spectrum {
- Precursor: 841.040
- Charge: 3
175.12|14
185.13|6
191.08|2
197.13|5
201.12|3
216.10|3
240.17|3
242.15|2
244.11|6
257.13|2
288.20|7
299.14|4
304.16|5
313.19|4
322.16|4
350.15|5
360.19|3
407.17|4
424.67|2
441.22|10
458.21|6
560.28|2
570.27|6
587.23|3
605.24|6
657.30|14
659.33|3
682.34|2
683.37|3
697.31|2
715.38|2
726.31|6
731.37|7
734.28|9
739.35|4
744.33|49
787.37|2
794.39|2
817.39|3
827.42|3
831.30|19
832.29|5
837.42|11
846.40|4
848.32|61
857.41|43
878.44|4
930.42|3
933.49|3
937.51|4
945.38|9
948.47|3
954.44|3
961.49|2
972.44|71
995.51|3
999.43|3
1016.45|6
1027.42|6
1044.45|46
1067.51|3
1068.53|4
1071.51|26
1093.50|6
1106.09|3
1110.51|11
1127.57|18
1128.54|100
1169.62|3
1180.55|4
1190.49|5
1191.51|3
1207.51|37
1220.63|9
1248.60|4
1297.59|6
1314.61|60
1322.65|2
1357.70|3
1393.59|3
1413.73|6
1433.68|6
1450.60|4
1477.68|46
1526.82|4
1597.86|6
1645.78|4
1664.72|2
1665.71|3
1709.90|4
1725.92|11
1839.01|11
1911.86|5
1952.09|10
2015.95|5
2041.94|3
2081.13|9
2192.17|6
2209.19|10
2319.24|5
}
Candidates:
- C[+39.9949]GEKFENPVYWGVDLSSEHER | 70%
Observed mass: 2520.098 Da
Fragment ions: 175.12 -> y1 | 197.13 -> PV internal | 201.12 -> LS internal | 244.11 -> WG internal | 304.16 -> y2 | 322.16 -> YW-CO internal | 350.15 -> YW internal | 360.19 -> PVY internal | 407.17 -> YWG internal | 424.67 -> b7(2+) | 441.22 -> y3 | 570.27 -> y4 | 587.23 -> b5-H2O | 605.24 -> b5 | 657.30 -> y5 | 697.31 -> b11(2+) | 726.31 -> y6-H2O | 734.28 -> b6 | 739.35 -> y12(2+) | 744.33 -> y6 | 831.30 -> b7-NH3 | 848.32 -> b7 | 857.41 -> y7 | 945.38 -> b8 | 954.44 -> y8-H2O | 972.44 -> y8 | 1016.45 -> a9 | 1027.42 -> b9-NH3 | 1044.45 -> b9 | 1071.51 -> y9 | 1110.51 -> y10-H2O | 1128.54 -> y10 | 1180.55 -> y20-H2O(2+) | 1190.49 -> b10-NH3 | 1207.51 -> b10 | 1297.59 -> y11-NH3 | 1314.61 -> y11 | 1393.59 -> b11 | 1450.60 -> b12 | 1477.68 -> y12 | 1664.72 -> b14

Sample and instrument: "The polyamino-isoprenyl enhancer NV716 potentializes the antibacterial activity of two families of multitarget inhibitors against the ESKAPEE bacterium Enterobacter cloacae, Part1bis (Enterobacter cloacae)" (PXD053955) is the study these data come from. Source species: Enterobacter cloacae. The study tests whether the membrane-permeabilizing enhancer NV716 lets oxadiazolone (OX) and cyclipostin/cyclophostin (CyC) inhibitors act on Enterobacter cloacae. It identifies their protein targets by click-chemistry activity-based protein profiling. Cultures were treated with alkyne probes iBPyneOX or CyC32yne plus NV716, or DMSO plus NV716 as the control. Biotin-clicked proteins were enriched on streptavidin and compared by label-free quantification. The sample: strain: ATCC 23355; material: cell lysate; extract: streptavidin enrichment of click-labelled proteins. The protease here was trypsin. Spectra from Q Exactive Plus. Multiply charged fragments may be listed at their singly charged m/z, since the data were charge-deconvoluted.